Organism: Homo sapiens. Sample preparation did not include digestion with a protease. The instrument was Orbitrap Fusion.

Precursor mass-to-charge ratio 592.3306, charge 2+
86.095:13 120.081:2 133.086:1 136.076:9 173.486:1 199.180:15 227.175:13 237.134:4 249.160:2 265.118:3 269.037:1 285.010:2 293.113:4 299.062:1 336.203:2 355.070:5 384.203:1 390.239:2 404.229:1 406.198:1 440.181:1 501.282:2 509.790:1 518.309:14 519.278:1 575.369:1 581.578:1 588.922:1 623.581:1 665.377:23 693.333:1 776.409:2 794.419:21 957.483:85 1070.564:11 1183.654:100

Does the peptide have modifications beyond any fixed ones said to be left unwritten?
The answer is no.

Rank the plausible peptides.
#1 ILYEFPRVF	99%

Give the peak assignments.
518.31 y4+ | 665.38 y5+ | 794.42 y6+ | 957.48 y7+ | 1070.56 y8+ | 227.18 b2+ | 390.24 b3+ | 519.28 b4+ | 509.79 b8++ | 404.23 y3-NH3+ | 501.28 y4-NH3+ | 776.41 y6-H2O+ | 199.18 a2+ | 1183.65 precursor+ | 265.12 int(YE-CO) | 293.11 int(YE) | 406.20 int(LYE) | 440.18 int(YEF) | 86.10 L/I immonium | 120.08 F immonium | 136.08 Y immonium

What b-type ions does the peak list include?
b2, b3, b4 and b8.

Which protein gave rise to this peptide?
Coiled-coil domain-containing protein R3HCC1L (R3HCC1L, Q7Z5L2), residues 216 to 224.